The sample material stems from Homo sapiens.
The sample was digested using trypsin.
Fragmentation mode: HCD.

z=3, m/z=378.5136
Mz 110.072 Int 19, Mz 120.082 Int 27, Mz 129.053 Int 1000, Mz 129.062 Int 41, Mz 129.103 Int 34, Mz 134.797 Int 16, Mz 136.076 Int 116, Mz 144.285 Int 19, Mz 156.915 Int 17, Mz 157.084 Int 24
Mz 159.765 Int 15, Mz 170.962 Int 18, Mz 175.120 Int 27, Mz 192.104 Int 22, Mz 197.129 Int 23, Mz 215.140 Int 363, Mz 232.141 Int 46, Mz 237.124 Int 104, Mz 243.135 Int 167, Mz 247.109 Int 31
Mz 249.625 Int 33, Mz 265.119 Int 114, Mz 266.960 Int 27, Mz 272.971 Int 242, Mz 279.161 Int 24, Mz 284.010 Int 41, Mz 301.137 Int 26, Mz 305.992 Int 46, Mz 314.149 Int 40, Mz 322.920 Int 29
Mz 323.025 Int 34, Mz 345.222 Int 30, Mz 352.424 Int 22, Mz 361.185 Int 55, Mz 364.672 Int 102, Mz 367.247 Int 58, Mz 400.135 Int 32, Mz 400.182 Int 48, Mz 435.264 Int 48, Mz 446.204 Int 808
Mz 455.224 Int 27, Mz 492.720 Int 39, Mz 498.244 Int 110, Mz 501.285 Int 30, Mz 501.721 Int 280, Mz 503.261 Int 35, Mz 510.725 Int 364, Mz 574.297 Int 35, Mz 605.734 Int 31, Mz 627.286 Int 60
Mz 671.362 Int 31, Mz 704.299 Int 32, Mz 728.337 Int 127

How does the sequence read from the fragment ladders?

The precursor, m/z 378.5136 with charge state 3+, has neutral mass 1132.519 Da.

Reading from the C-terminal end, the y series starts at water plus a proton (19.018):
y1 175.120: +156.102 = R
y2 232.141: +57.021 = G
y3 361.185: +129.044 = possibly E
y4 498.244: +137.059 = H
y5 627.286: +129.042 = E
y6 728.337: +101.051 = T
Between the last y ion and the whole peptide (MH+): 405.19 = an open gap

So far the sequence reads [405.19]TEH[129.044]GR, with masses in place of the unread parts.

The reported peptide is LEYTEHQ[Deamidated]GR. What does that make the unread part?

405.19 = LEY (calculated 405.190)
129.044 = Q[Deamidated] (calculated 129.043)
Whole peptide: calculated 1132.515 Da, measured 1132.519.

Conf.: 0.99
Identified fragments: 446.204 y7^2 | 510.725 y8^2 | 215.140 a2 | 501.721 y8-H2O^2 | 243.135 b2 | 728.337 y6 | 136.076 immonium Y | 265.119 internal YT | 498.244 y4 | 237.124 internal YT-CO | 364.672 y6^2 | 627.286 y5 | 361.185 y3 | 232.141 y2 | 314.149 y5^2 | 249.625 y4^2 | 247.109 internal YT-H2O | 175.120 y1 | 110.072 immonium H